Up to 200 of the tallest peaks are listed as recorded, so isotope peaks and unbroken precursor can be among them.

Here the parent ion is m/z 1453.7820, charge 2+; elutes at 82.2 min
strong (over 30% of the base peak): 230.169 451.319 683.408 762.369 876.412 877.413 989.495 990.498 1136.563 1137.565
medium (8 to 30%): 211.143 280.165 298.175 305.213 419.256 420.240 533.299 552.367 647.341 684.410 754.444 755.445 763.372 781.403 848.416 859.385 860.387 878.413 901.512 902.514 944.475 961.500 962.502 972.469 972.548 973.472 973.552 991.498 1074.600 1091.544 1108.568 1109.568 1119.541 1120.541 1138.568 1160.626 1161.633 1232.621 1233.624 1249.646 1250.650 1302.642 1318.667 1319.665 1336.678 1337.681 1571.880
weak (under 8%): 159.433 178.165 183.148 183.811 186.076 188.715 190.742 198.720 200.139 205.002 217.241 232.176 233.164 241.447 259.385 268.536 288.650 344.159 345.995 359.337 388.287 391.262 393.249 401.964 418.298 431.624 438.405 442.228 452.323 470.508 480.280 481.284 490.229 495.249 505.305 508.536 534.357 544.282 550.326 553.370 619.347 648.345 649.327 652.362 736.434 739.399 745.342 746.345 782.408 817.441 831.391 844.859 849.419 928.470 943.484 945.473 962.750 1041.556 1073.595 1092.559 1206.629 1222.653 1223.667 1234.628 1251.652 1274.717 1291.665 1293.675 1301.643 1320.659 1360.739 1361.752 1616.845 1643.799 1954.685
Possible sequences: {"[TMTpro]-NNNDNIFLSPLSISTAFAMTK[TMTpro]": 0.99}
Formula: C117[13C]14H210N28[15N]4O39S; Bond coverage: 18 of 20; From protein: Antithrombin-III (SERPINC1, P41361); Protein positions: 104-124; Neutral mass: 2905.549 Da
Assignments: 183.148: internal PL-CO, 211.143: internal PL, 280.165: internal LSP-H2O, 298.175: internal LSP, 305.213: cleaved tag, 391.262: a1, 419.256: b1, 451.319: y1, 452.323: y1 M+1, 490.229: internal DNIF, 505.305: a2, 533.299: b2, 534.357: y2-H2O, 552.367: y2, 553.370: y2 M+1, 619.347: a3, 647.341: b3, 648.345: b3 M+1, 683.408: y3, 684.410: y3 M+1, 736.434: y4-H2O, 745.342: b4-NH3, 746.345: b4-NH3 M+1, 754.444: y4, 755.445: y4 M+1, 762.369: b4, 763.372: b4 M+1, 848.416: a5, 849.419: a5 M+1, 859.385: b5-NH3, 860.387: b5-NH3 M+1, 876.412: b5, 877.413: b5 M+1, 878.413: b5 M+2, 901.512: y5, 902.514: y5 M+1, 961.500: a6, 962.502: a6 M+1, 972.469: b6-NH3, 972.548: y6, 973.472: b6-NH3 M+1, 973.552: y6 M+1, 989.495: b6, 990.498: b6 M+1, 991.498: b6 M+2, 1073.595: y7, 1074.600: y7 M+1, 1108.568: a7, 1109.568: a7 M+1, 1119.541: b7-NH3, 1120.541: b7-NH3 M+1, 1136.563: b7, 1137.565: b7 M+1, 1138.568: b7 M+2, 1160.626: y8, 1161.633: y8 M+1, 1232.621: b8-NH3, 1233.624: b8-NH3 M+1, 1234.628: b8-NH3 M+2, 1249.646: b8, 1250.650: b8 M+1, 1251.652: b8 M+2, 1318.667: b9-H2O, 1336.678: b9, 1337.681: b9 M+1, 1360.739: y10, 1361.752: y10 M+1

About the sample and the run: The sample was taken from Homo sapiens. Sample details: strain: IMR-90; material: lung fibroblast culture supernatant (secretome); method: TMT multiplexed, Orbitrap Fusion Lumos; extract: tryptic peptides. Digestion protease: trypsin.